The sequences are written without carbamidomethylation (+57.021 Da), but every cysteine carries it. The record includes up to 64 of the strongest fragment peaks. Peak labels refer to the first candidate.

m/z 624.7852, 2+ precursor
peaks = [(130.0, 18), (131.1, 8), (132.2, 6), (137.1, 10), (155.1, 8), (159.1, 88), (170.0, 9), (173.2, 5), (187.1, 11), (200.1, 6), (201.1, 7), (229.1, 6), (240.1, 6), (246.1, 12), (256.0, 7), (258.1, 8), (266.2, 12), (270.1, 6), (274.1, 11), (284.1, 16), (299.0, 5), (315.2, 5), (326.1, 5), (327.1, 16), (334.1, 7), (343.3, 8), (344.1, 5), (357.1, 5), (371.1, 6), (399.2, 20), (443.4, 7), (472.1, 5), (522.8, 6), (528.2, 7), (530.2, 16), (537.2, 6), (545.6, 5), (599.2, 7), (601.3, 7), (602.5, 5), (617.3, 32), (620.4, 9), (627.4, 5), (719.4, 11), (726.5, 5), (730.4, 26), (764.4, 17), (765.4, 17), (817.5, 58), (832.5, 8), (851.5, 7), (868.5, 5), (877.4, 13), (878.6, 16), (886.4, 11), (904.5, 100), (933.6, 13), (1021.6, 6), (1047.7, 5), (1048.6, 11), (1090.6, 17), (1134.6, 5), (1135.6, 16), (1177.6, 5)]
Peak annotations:
y1 +K[Label:13C(6)15N(2)]: 155.1
y2 +E: 284.1
y3 +D: 399.2
y4 +M: 530.2
y5 +S: 617.3
y6 +L: 730.4
y7 +S: 817.5
y8 +S: 904.5
y9 +W: 1090.6
y10 +S: 1177.6
b7: 719.4
y1-H2O: 137.1
y2-H2O: 266.2
y5-H2O: 599.2
y8-H2O: 886.4
b3-H2O: 327.1
b8-H2O: 832.5
Hits:
#1 ASWSSLSMDEK[Label:13C(6)15N(2)] [99%]
Formula: C46[13C]6H81N11[15N]2O20S; Theoretical neutral mass: 1247.5584 Da; Precursor mass error: -2.0 ppm; Intensity explained: 45%; Bond coverage: 10 of 10; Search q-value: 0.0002; Protein's organism: Homo sapiens; Order not fixed by the main ion series: none

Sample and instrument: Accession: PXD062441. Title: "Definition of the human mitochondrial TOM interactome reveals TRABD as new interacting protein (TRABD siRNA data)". Biological source: Homo sapiens. Sample details: strain: HEK293 Flp-In T-REx; material: whole cell lysate; medium: SILAC DMEM high glucose with 10% dialyzed FBS; time: 72 h after siRNA transfection; silac mix: TRABD siRNA versus non-targeting siRNA. Enzyme: trypsin. Instrument: Orbitrap Ascend (fragmentation by HCD). MS2 resolution: low (0.5 m/z tolerance).